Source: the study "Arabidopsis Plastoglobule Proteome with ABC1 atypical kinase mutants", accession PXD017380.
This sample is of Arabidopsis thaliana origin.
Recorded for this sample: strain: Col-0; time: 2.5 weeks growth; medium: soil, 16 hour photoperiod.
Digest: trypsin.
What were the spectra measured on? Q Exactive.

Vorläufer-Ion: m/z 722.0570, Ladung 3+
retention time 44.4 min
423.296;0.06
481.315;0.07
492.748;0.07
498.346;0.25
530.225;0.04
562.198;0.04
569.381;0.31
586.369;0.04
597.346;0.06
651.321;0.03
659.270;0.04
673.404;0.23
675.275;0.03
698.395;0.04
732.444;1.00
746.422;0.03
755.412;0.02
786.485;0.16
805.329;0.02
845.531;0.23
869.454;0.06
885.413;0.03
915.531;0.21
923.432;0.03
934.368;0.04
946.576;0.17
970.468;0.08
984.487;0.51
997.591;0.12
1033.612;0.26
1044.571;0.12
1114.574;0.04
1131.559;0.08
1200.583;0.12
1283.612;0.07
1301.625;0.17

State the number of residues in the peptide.
Peptide length = 19 residues.

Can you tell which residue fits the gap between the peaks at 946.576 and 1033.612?
Observed 87.036, residue mass 87.032, matched to serine (S).

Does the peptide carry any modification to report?
Yep: propionamide on C5.

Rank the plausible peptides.
VPIIC(pam)TGNDFSTLYAPLIR 0.90

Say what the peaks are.
- 423.296: b4
- 481.315: y4-17
- 498.346: y4
- 569.381: y5
- 597.346: b5
- 698.395: b6
- 732.444: y6
- 755.412: b7
- 845.531: y7
- 869.454: b8
- 946.576: y8
- 984.487: b9
- 1033.612: y9
- 1131.559: b10
- 1200.583: b11-18
- 1301.625: b12-18

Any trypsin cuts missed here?
It has none.

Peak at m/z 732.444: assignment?
The peak at m/z 732.444 comes from y6, that is, the last 6 residues (YAPLIR), charge 1+.